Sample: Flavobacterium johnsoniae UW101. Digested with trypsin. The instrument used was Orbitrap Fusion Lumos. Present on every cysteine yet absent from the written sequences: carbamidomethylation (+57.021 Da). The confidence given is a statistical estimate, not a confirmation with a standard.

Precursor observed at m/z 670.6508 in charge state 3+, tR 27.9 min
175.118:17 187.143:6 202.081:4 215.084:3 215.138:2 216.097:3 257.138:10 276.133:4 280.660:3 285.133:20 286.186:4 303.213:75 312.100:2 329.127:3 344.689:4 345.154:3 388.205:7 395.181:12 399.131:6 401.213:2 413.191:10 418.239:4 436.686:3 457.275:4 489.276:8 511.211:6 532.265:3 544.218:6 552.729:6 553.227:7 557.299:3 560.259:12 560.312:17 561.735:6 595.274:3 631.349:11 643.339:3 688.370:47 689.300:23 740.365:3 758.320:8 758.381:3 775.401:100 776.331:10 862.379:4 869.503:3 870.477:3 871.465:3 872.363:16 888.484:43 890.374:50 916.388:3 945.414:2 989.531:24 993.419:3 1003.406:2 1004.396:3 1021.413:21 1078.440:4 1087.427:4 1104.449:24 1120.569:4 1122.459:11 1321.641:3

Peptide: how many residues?
A total of 18 residues.

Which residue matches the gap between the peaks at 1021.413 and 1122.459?
The difference is 101.046, which corresponds to threonine (T), residue mass 101.048.

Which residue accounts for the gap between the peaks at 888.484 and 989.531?
Observed difference: 101.047. Matching residue: threonine (T). Residue mass: 101.048.

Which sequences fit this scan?
HFQFESNMTLSGAAADKR (0.99)

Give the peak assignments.
775.401,y(8)
303.213,y(2)
890.374,b(7)
688.370,y(7)
888.484,y(9)
989.531,y(10)
1104.449,b(9)-H2O
689.300,b(5)
1021.413,b(8)
285.133,b(2)
560.312,y(5)
175.118,y(1)
872.363,b(7)-H2O
560.259,b(4)
395.181,b(3)-H2O
1122.459,b(9)
631.349,y(6)
776.331,b(6)
257.138,a(2)
413.191,b(3)
758.320,b(6)-H2O
489.276,y(4)
388.205,y(8)++
553.227,b(9)-NH3++
511.211,b(8)++
561.735,b(9)++
187.143,TL-CO internal
552.729,b(9)-H2O++
276.133,FQ internal
202.081,SN internal
862.379,a(7)
1120.569,y(11)
418.239,y(3)
344.689,y(7)++
286.186,y(2)-NH3
345.154,b(5)++
1004.396,b(8)-NH3
758.381,y(8)-NH3
993.419,a(8)
1321.641,y(13)
280.660,y(5)++
532.265,a(4)
216.097,SGA internal
871.465,y(9)-NH3
436.686,b(7)-H2O++
870.477,y(9)-H2O
1003.406,b(8)-H2O
401.213,y(3)-NH3
215.138,TL internal

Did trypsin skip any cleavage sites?
1: after K17.